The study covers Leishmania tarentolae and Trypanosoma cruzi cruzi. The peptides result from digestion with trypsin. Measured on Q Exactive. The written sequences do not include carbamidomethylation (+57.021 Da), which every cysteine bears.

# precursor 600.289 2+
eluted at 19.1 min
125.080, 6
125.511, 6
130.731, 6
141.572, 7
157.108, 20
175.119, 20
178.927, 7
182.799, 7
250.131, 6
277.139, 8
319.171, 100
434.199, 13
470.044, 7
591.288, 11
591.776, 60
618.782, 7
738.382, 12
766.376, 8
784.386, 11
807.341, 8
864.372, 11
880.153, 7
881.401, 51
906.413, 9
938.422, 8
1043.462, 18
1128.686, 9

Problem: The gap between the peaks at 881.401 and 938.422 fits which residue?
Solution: The spacing comes out at 57.021. That corresponds to glycine (G), residue mass 57.021.

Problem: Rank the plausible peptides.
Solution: RHVGMNAN(+0.98)GSR, firm, 99%

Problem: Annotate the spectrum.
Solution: y(1)-H2O 157.108, y(1) 175.119, b(2)-NH3 277.139, y(3) 319.171, y(4) 434.199, precursor-H2O++ 591.288, precursor-NH3++ 591.776, a(7) 738.382, b(7) 766.376, y(8) 807.341, b(8)-NH3 864.372, b(8) 881.401, y(9) 906.413, b(9) 938.422, y(10) 1043.462

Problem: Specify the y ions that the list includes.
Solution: y1, y3, y4, y8, y9 and y10.

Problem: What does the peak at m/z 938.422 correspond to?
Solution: The m/z 938.422 peak is b(9), meaning the first 9 residues (RHVGMNANG), charge 1+.

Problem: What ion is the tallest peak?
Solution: For m/z 319.171, the assignment is y(3): the last 3 residues (GSR), charge 1+.